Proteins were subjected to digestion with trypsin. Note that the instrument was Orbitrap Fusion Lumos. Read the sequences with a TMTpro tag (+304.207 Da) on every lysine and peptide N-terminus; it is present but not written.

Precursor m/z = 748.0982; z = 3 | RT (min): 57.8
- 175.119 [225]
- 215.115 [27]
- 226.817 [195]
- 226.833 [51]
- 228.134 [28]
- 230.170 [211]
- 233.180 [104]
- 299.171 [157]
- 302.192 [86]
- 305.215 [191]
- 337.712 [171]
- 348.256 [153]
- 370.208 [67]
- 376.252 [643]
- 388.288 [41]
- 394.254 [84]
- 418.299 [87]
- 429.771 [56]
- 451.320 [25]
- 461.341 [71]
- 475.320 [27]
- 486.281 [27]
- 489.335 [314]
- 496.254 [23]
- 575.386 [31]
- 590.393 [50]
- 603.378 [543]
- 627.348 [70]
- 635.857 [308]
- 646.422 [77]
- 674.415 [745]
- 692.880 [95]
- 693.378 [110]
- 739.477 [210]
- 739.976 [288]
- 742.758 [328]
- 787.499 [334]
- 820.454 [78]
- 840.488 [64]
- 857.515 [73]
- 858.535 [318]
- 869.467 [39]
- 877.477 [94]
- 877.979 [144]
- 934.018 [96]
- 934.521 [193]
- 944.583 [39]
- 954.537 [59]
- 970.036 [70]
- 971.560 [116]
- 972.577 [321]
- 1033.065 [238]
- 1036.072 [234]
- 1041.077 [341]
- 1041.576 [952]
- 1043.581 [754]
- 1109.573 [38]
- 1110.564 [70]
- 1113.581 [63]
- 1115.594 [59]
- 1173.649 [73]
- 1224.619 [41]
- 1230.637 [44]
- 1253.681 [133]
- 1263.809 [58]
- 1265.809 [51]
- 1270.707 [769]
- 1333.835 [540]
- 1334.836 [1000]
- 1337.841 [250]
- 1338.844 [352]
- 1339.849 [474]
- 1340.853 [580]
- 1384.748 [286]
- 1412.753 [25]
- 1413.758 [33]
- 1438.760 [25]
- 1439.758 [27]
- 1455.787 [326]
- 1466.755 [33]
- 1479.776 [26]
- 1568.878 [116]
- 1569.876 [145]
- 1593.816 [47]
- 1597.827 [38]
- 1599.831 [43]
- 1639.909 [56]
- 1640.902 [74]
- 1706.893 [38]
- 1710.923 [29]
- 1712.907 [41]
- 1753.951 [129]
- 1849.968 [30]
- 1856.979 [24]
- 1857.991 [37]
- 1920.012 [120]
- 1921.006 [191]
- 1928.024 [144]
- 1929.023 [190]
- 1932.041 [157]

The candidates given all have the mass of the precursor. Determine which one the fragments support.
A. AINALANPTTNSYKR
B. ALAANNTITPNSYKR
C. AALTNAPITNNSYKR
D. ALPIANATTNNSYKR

A, namely AINALANPTTNSYKR. Totals of matched b and y ions: 23 for A, 9 for B, 6 for C and 9 for D.

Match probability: 0.99
Fragment ions:
mz,ion
1270.707,y8
674.415,b4
376.252,b1
603.378,b3
787.499,b5
1455.787,y10
972.577,b7
858.535,b6
489.335,b2
635.857,y8 2+
1384.748,y9
175.119,y1
934.521,y14 2+ iso1
305.215,tag ion
299.171,int. INA
348.256,a1
1569.876,y11 iso1
877.979,y13 2+ iso1
1253.681,y8-NH3
1753.951,y13
971.560,y5
1568.878,y11
693.378,y9 2+ iso1
934.018,y14 2+
692.880,y9 2+
877.477,y13 2+
820.454,y12 2+
646.422,a4
1640.902,y12 iso1
1173.649,y7
857.515,y4
461.341,a2
627.348,y8-NH3 2+
370.208,int. NALA
840.488,y4-NH3
954.537,y5-NH3
1639.909,y12
590.393,y2-NH3
944.583,a7
575.386,a3
1439.758,y10-NH3 iso1
486.281,y5 2+
1438.760,y10-NH3